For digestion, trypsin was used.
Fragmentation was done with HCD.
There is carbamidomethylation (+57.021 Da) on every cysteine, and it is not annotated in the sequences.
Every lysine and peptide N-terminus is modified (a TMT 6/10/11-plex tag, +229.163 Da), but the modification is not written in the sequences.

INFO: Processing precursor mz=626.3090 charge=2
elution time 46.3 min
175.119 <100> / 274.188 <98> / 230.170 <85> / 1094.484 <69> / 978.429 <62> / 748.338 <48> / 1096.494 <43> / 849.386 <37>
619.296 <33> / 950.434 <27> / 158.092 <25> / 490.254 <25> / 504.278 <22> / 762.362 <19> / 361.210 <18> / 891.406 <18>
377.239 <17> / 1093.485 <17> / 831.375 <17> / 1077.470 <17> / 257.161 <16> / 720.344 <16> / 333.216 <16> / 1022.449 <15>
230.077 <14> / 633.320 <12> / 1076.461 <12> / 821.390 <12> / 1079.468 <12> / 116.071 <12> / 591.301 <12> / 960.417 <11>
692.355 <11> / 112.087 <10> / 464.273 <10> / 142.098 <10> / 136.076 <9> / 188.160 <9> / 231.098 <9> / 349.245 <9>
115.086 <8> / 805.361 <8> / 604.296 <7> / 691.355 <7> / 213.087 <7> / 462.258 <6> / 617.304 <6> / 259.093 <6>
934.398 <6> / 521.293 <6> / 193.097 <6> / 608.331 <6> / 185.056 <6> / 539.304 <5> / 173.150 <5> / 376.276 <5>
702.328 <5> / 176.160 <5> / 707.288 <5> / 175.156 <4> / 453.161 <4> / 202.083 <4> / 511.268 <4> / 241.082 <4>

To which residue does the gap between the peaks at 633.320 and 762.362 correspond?
Subtraction gives 129.042, which matches the residue mass of glutamate (E) (129.043).

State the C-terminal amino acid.
R (arginine).

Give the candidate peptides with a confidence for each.
- MEEETEVR (prob. 99%)

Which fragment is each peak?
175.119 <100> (y1) / 274.188 <98> (y2) / 230.170 <85> (intact tag) / 1094.484 <69> (?) / 978.429 <62> (b6) / 748.338 <48> (b4) / 1096.494 <43> (?) / 849.386 <37> (b5)
619.296 <33> (b3) / 950.434 <27> (a6) / 158.092 <25> (y1-NH3) / 490.254 <25> (b2) / 504.278 <22> (y4) / 762.362 <19> (y6) / 361.210 <18> (b1) / 891.406 <18> (y7)
377.239 <17> (?) / 1093.485 <17> (?) / 831.375 <17> (b5-H2O) / 1077.470 <17> (?) / 257.161 <16> (y2-NH3) / 720.344 <16> (a4) / 333.216 <16> (a1) / 1022.449 <15> (?)
230.077 <14> (?) / 633.320 <12> (y5) / 1076.461 <12> (?) / 821.390 <12> (a5) / 1079.468 <12> (?) / 116.071 <12> (?) / 591.301 <12> (a3) / 960.417 <11> (b6-H2O)
692.355 <11> (?) / 112.087 <10> (imm. R-NH3) / 464.273 <10> (?) / 142.098 <10> (?) / 136.076 <9> (?) / 188.160 <9> (?) / 231.098 <9> (int. ET) / 349.245 <9> (?)
115.086 <8> (?) / 805.361 <8> (?) / 604.296 <7> (?) / 691.355 <7> (?) / 213.087 <7> (int. ET-H2O) / 462.258 <6> (a2) / 617.304 <6> (precursor-H2O^2+) / 259.093 <6> (int. EE)
934.398 <6> (?) / 521.293 <6> (?) / 193.097 <6> (?) / 608.331 <6> (?) / 185.056 <6> (?) / 539.304 <5> (?) / 173.150 <5> (?) / 376.276 <5> (?)
702.328 <5> (?) / 176.160 <5> (?) / 707.288 <5> (?) / 175.156 <4> (?) / 453.161 <4> (?) / 202.083 <4> (?) / 511.268 <4> (?) / 241.082 <4> (int. EE-H2O)

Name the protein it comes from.
Pinin (PNN, Q9H307), residues 366 to 373.